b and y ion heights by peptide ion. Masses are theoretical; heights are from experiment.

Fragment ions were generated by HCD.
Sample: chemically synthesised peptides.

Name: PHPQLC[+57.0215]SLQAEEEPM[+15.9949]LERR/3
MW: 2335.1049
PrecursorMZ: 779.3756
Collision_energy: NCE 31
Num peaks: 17
166.114 13 y_2++
175.119 46 y_1
235.119 999 b_2
331.220 45 y_2
409.221 31 y_6++
473.742 10 y_7++
538.264 10 y_8++
702.333 57 y_11++
758.875 9 y_12++
802.391 13 y_13++
817.435 15 y_6
882.390 51 b_15++
882.406 51 y_14++
938.932 80 b_16++
938.948 80 y_15++
1002.977 35 y_16++
1051.504 783 y_17++

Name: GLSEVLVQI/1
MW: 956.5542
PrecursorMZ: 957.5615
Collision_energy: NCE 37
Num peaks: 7
132.102 44 y_1
171.113 873 b_2
258.145 865 b_3
260.160 275 y_2
387.187 999 b_4
486.256 943 b_5
599.340 155 b_6

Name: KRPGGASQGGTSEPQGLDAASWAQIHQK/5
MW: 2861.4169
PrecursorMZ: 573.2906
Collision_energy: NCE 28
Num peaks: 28
147.113 187 y_1
275.171 145 y_2
285.203 41 b_2
412.230 270 y_3
448.738 59 b_10++
499.262 298 b_11++
499.264 298 y_8++
534.783 154 y_9++
542.778 248 b_12++
550.618 306 y_15+++
570.301 90 y_10++
607.300 999 b_13++
627.815 235 y_11++
653.373 194 y_5
655.826 150 b_14++
656.325 159 y_18+++
675.333 70 y_19+++
684.357 141 y_12++
694.340 56 y_20+++
712.868 329 y_13++
724.410 297 y_6
748.366 132 b_16++
776.897 52 y_14++
825.423 285 y_15++
910.489 181 y_7
997.517 238 b_11
997.521 238 y_8
1068.558 99 y_9

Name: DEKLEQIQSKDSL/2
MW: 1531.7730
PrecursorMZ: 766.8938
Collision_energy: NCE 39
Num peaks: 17
132.102 198 y_1
219.134 247 y_2
245.077 334 b_2
373.172 320 b_3
462.256 650 y_4
486.256 999 b_4
549.288 715 y_5
615.298 357 b_5
644.859 38 y_11++
677.346 240 y_6
743.357 282 b_6
790.430 157 y_7
856.441 135 b_7
918.489 58 y_8
984.500 54 b_8
1047.532 106 y_9
1160.616 35 y_10

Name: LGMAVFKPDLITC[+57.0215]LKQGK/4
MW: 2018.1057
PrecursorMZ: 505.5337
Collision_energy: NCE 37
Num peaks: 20
147.113 713 y_1
171.113 652 b_2
204.134 233 y_2
302.153 166 b_3
332.193 314 y_3
373.190 128 b_4
374.215 114 b_7++
417.729 300 y_7++
460.288 423 y_4
530.813 171 y_9++
573.372 294 y_5
636.853 828 y_11++
700.900 262 y_12++
733.403 492 y_6
774.434 196 y_13++
834.450 999 y_7
947.534 201 y_8
959.502 276 b_9
1060.618 107 y_9
1272.698 450 y_11

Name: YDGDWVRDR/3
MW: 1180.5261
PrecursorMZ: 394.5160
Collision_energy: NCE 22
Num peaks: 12
175.119 28 y_1
223.627 10 y_3++
273.161 20 y_4++
279.098 54 b_2
290.146 4 y_2
336.119 2 b_3
366.201 132 y_5++
423.714 17 y_6++
446.247 3 y_3
451.146 3 b_4
452.225 653 y_7++
509.739 999 y_8++

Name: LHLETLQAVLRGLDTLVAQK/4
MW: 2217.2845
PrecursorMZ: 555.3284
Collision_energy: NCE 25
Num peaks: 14
346.208 99 y_3
354.208 137 b_6++
418.237 198 b_7++
445.277 195 y_4
461.949 90 y_13+++
504.635 151 y_14+++
594.325 374 b_5
607.367 300 y_11++
656.901 357 y_12++
692.420 999 y_13++
707.409 198 b_6
756.449 474 y_14++
830.973 119 b_15++
835.467 75 b_7

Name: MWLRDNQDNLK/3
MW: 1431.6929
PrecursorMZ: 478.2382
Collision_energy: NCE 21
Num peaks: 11
147.113 44 y_1
260.197 17 y_2
318.127 144 b_2
374.240 24 y_3
408.695 9 b_6++
489.267 22 y_4
501.752 70 y_8++
558.294 825 y_9++
617.325 14 y_5
651.333 999 y_10++
846.395 9 y_7

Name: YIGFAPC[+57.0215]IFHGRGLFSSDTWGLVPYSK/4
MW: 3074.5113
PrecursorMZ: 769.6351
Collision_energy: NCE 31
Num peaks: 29
147.113 60 y_1
199.108 17 y_3++
234.145 194 y_2
277.155 277 b_2
334.176 67 b_3
397.208 49 y_3
494.261 999 y_4
552.282 16 b_5
593.329 122 y_5
706.413 43 y_6
763.435 299 y_7
842.086 483 y_22+++
865.765 181 y_23+++
912.456 20 b_16++
922.449 41 b_8
933.795 243 y_25+++
935.478 84 y_17++
949.514 109 y_8
1004.008 90 y_18++
1013.486 26 b_18++
1050.562 73 y_9
1064.010 55 b_19++
1077.542 123 y_19++
1134.084 49 y_20++
1165.589 45 y_10
1185.560 41 b_21++
1252.621 25 y_11
1262.626 204 y_22++
1263.598 199 b_11

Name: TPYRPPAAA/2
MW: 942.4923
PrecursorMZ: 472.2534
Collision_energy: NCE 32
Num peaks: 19
161.092 320 y_2
199.108 168 b_2
259.640 20 b_4++
308.166 129 b_5++
329.182 49 y_4
356.692 41 b_6++
362.171 19 b_3
392.211 199 b_7++
421.730 996 y_8++
426.235 321 y_5
427.730 119 b_8++
518.272 163 b_4
582.336 270 y_6
615.325 21 b_5
712.378 11 b_6
745.399 999 y_7
783.415 318 b_7
842.452 402 y_8
854.452 110 b_8

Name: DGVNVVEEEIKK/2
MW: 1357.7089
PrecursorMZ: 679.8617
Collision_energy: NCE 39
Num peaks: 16
147.113 262 y_1
173.056 418 b_2
272.124 858 b_3
275.208 812 y_2
386.167 536 b_4
388.292 401 y_3
437.748 35 y_7++
485.235 278 b_5
517.334 241 y_4
544.303 18 y_9++
646.377 305 y_5
775.420 663 y_6
874.488 999 y_7
973.556 304 y_8
1084.516 16 b_10
1087.599 382 y_9

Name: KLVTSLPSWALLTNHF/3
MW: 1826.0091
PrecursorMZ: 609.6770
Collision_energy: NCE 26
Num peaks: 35
166.086 63 y_1
242.186 21 b_2
303.145 159 y_2
316.164 64 y_5++
321.713 3 b_6++
341.255 60 b_3
370.239 45 b_7++
372.706 164 y_6++
408.224 62 y_7++
413.755 29 b_8++
417.188 211 y_3
442.302 46 b_4
501.264 65 y_8++
506.795 230 b_9++
518.236 940 y_4
529.334 68 b_5
542.313 596 b_10++
593.306 249 y_10++
598.856 221 b_11++
631.320 999 y_5
642.419 459 b_6
649.848 15 y_11++
655.398 56 b_12++
705.921 30 b_13++
739.471 22 b_7
744.404 630 y_6
815.441 312 y_7
826.503 275 b_8
831.472 28 b_15++
1001.520 47 y_8
1012.583 135 b_9
1083.620 282 b_10
1088.552 30 y_9
1185.605 17 y_10
1196.704 88 b_11